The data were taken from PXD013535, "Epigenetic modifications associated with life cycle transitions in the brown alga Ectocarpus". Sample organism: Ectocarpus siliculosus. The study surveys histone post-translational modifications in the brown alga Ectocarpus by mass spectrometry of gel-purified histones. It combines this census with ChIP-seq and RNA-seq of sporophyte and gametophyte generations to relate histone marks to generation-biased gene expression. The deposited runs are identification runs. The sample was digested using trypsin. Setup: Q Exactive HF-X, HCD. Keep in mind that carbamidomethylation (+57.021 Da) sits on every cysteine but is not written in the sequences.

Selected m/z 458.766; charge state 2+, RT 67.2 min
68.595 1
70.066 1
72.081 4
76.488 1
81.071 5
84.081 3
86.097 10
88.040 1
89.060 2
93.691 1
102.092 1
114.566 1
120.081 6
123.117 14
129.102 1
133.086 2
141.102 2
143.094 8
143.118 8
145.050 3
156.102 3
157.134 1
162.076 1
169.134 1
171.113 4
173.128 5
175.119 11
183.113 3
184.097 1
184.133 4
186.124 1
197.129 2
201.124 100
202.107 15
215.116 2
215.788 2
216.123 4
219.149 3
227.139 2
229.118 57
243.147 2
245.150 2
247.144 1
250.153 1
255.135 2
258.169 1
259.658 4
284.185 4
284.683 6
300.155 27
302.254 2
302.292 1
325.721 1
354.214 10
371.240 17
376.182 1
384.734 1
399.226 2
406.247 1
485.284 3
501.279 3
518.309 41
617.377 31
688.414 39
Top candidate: DLAVFPVR - probable
Modifications: none
Monoisotopic mass: 915.5178 Da
Intensity explained: 76%
Bonds covered: 5 of 7
Species: Ectocarpus siliculosus
Measured neutral mass: 915.517 Da
Peak assignments: y1 175.119, y3 371.240, y4 518.309, y4++ 259.658, y5 617.377, y6 688.414, b2 229.118, b3 300.155, b4 399.226, y3-NH3 354.214, y4-NH3 501.279, a1 88.040, a2 201.124, internal AV-CO 143.118, internal PV-CO 169.134, internal AV 171.113, internal PV 197.129, internal VF-CO 219.149, internal VF 247.144, imm. P 70.066, imm. V 72.081, imm. L/I 86.097, imm. F 120.081